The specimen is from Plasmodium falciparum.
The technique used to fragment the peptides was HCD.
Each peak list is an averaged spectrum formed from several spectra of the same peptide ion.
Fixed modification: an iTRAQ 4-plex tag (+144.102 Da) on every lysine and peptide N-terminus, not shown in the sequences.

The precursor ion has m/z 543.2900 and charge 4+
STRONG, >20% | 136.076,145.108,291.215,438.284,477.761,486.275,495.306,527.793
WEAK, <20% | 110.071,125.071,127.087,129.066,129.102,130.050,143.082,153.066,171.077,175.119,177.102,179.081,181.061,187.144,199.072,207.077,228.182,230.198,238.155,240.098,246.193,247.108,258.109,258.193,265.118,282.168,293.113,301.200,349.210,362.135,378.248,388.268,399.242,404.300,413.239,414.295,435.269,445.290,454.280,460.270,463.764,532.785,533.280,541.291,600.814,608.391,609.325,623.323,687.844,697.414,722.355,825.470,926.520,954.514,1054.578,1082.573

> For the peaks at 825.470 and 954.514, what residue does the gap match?
The difference is 129.044, which corresponds to glutamate (E), residue mass 129.043.

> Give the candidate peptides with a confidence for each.
IRPGEQEQYESTIGFK, 99%

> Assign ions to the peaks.
- 291.215: y1
- 438.284: y2
- 495.306: y3
- 608.391: y4
- 258.193: b1
- 414.295: b2
- 697.414: b5
- 349.210: b5++
- 825.470: b6
- 413.239: b6++
- 954.514: b7
- 477.761: b7++
- 1082.573: b8
- 623.323: b9++
- 687.844: b10++
- 532.785: b8-H2O++
- 533.280: b8-NH3++
- 722.355: b11-H2O++
- 230.198: a1
- 926.520: a7
- 1054.578: a8
- 240.098: int. EQ-H2O
- 258.109: int. EQ
- 265.118: int. YE-CO
- 293.113: int. YE
- 136.076: Y immonium
- 145.108: whole tag

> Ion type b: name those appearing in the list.
b1, b2, b5, b6, b7, b8, b9 and b10.

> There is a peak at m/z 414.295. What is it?
The ion observed at m/z 414.295 is b2. It represents the first 2 residues (IR), charge 1+.

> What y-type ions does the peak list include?
y1, y2, y3 and y4.